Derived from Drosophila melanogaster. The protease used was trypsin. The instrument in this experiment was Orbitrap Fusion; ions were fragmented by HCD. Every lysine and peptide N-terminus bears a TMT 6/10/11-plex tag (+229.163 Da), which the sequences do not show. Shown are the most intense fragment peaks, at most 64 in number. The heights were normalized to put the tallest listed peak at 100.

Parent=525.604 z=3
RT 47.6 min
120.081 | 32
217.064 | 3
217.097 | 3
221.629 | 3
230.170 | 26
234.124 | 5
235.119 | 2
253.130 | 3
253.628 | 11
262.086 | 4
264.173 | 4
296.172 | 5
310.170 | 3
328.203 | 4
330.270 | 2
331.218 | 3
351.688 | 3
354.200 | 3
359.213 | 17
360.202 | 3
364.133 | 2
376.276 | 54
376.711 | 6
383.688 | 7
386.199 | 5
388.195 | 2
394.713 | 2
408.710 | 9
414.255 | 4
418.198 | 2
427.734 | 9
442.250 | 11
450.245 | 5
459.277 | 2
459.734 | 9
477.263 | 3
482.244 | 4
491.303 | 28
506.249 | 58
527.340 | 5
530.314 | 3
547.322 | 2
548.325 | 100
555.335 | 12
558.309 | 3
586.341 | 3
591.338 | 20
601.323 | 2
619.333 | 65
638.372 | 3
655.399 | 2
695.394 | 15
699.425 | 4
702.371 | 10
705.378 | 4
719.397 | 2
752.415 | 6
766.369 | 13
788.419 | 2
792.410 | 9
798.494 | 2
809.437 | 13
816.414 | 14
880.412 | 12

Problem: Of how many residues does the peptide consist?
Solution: Its length is 9 residues.

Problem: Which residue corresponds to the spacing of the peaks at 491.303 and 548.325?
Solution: Here the gap is 57.022, a match for glycine (G) with its residue mass of 57.021.

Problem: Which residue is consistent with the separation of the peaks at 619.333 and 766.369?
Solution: Peak-to-peak difference 147.036; matches methionine (M) with oxidation, residue mass 147.035.

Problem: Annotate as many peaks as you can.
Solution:
ion	m/z
immonium F	120.081
tag ion	230.170
internal-M(ox)N	262.086
a1	331.218
b1	359.213
y1	376.276
b2-64	442.250
y2	491.303
b2	506.249
y3-18	530.314
y3	548.325
b3-64	555.335
a3	591.338
b3-18	601.323
b3	619.333
y4	695.394
b4-64	702.371
b4	766.369
y5-17	792.410
y5	809.437
b5-64	816.414
b5	880.412

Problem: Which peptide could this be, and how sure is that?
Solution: EM(ox)LM(ox)NFGDK, secure, 99%

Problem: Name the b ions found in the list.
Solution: b1, b2, b3, b4 and b5.

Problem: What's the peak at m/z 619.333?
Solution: m/z 619.333 is identified as b3, representing the first 3 residues (EML), charge 1+.